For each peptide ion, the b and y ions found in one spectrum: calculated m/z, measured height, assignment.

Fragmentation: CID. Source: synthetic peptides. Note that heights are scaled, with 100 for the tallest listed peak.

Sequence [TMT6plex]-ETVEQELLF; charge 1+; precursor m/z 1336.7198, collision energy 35
"460.260","3" <b2>
"559.329","5" <b3>
"688.371","13" <b4>
"816.430","15" <b5>
"945.473","52" <b6>
"1058.557","88" <b7>
"1171.641","100" <b8>

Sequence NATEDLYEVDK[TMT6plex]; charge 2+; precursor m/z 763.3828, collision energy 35
"287.135","3" <b3>
"376.276","47" <y1>
"416.178","3" <b4>
"491.303","100" <y2>
"531.205","7" <b5>
"590.371","77" <y3>
"620.319","3" <y8 2+>
"644.289","23" <b6>
"670.843","17" <y9 2+>
"706.361","13" <y10 2+>
"719.414","90" <y4>
"807.352","23" <b7>
"882.477","80" <y5>
"936.395","30" <b8>
"995.561","23" <y6>
"1035.463","40" <b9>
"1110.588","20" <y7>
"1150.490","17" <b10>
"1239.631","10" <y8>
"1340.678","3" <y9>

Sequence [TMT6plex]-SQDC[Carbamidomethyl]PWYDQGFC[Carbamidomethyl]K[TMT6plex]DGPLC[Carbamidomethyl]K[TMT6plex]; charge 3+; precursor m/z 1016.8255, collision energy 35
"376.276","8" <y1>
"445.261","3" <b2>
"536.306","5" <y2>
"560.288","43" <b3>
"638.378","2" <y7 2+>
"718.394","5" <y8 2+>
"720.318","9" <b4>
"746.443","6" <y4>
"791.928","7" <y9 2+>
"803.465","78" <y5>
"817.371","3" <b5>
"820.439","10" <y10 2+>
"884.468","44" <y11 2+>
"918.492","9" <y6>
"941.981","17" <y12 2+>
"1003.451","5" <b6>
"1023.513","2" <y13 2+>
"1065.993","6" <b13 2+>
"1116.553","5" <y14 2+>
"1123.506","100" <b14 2+>
"1152.017","6" <b15 2+>
"1165.079","14" <y15 2+>
"1166.514","9" <b7>
"1200.543","2" <b16 2+>
"1245.094","51" <y16 2+>
"1257.085","4" <b17 2+>
"1281.541","40" <b8>
"1302.608","3" <y17 2+>
"1337.100","7" <b18 2+>
"1409.599","11" <b9>
"1435.780","4" <y8>
"1466.621","2" <b10>
"1613.689","2" <b11>
"1767.929","2" <y11>
"1882.956","1" <y12>

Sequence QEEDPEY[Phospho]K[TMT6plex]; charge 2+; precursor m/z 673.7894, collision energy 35
"376.276","20" <y1>
"387.151","2" <b3>
"423.204","100" <y4 2+>
"480.717","26" <y5 2+>
"502.178","9" <b4>
"545.239","4" <y6 2+>
"599.231","2" <b5>
"609.760","9" <y7 2+>
"619.305","23" <y2>
"728.273","1" <b6>
"748.348","2" <y3>
"845.401","36" <y4>
"960.428","7" <y5>
"971.303","3" <b7>
"1089.470","1" <y6>

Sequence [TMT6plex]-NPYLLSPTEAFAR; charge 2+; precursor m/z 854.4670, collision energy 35
"344.213","53" <b1>
"393.224","2" <y3>
"441.266","5" <b2>
"464.262","20" <y4>
"593.304","2" <y5>
"604.329","25" <b3>
"682.864","2" <y12 2+>
"694.352","2" <y6>
"717.413","37" <b4>
"791.405","31" <y7>
"830.497","48" <b5>
"878.437","50" <y8>
"917.529","33" <b6>
"991.521","46" <y9>
"1104.605","23" <y10>
"1115.630","2" <b8>
"1244.672","13" <b9>
"1267.668","7" <y11>
"1315.710","6" <b10>
"1364.721","100" <y12>
"1462.778","3" <b11>
"1533.815","5" <b12>